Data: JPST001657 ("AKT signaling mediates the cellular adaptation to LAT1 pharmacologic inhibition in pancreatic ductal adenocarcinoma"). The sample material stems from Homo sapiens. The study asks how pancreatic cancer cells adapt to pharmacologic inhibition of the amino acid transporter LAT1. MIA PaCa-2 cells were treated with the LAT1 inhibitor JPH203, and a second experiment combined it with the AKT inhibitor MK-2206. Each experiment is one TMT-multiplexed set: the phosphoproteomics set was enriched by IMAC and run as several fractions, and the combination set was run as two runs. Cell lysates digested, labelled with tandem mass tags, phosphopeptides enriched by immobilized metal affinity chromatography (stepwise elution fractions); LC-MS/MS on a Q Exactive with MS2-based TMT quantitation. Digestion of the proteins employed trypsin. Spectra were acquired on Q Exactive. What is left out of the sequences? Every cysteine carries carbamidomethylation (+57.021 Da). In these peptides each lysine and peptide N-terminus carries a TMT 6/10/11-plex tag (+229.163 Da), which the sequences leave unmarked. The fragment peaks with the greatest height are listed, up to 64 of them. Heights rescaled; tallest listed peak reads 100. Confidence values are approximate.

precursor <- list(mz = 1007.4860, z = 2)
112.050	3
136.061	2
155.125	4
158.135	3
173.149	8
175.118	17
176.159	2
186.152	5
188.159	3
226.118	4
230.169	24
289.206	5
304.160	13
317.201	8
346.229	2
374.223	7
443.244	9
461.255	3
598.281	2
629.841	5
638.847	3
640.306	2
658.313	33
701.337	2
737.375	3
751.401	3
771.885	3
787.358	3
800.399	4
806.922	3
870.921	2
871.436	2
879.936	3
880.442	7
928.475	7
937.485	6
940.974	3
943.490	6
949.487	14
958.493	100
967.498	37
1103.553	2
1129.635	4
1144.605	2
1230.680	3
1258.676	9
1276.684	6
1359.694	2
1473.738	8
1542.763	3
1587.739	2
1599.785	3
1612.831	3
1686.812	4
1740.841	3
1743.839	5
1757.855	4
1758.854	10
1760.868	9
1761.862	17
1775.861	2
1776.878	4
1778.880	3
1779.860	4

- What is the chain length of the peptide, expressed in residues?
  The peptide is 15 residues long.

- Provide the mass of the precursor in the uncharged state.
  2012.957 Da, found by subtracting 1.00728 from the m/z and multiplying the difference by 2.

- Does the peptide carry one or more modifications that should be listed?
  Yes. What should be reported: phosphorylation on S3.

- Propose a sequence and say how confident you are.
  SGS[Phospho]GGGSAKEPQEER (prob. 0.98)

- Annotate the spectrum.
  958.493 prec-H3PO4²⁺
658.313 y(5)
230.169 tag ion
175.118 y(1)
304.160 y(2)
443.244 b(3)-H3PO4
1258.676 b(10)-H3PO4
1473.738 y(12)
317.201 b(1)
374.223 b(2)
629.841 b(10)-H3PO4²⁺
289.206 a(1)
226.118 internal PQ
1129.635 b(9)-H3PO4
800.399 y(14)-H3PO4²⁺
737.375 y(12)²⁺
1599.785 y(14)-H3PO4
806.922 b(13)-H3PO4²⁺
1542.763 y(13)-H3PO4
771.885 y(13)-H3PO4²⁺
1612.831 b(13)-H3PO4
787.358 y(6)
871.436 b(14)-H3PO4²⁺
1359.694 y(10)
346.229 a(2)
1144.605 y(7)
640.306 y(5)-H2O
701.337 b(7)-H3PO4

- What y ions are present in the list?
  y1, y2, y5, y6, y7, y10 and y12.

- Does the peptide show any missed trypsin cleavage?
  It contains 1, located after K9.

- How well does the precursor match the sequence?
  Compared with the calculated m/z (1007.4858), the error amounts to +0.2 ppm.

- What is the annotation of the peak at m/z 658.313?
  The peak at m/z 658.313 comes from y(5), that is, the last 5 residues (PQEER), charge 1+.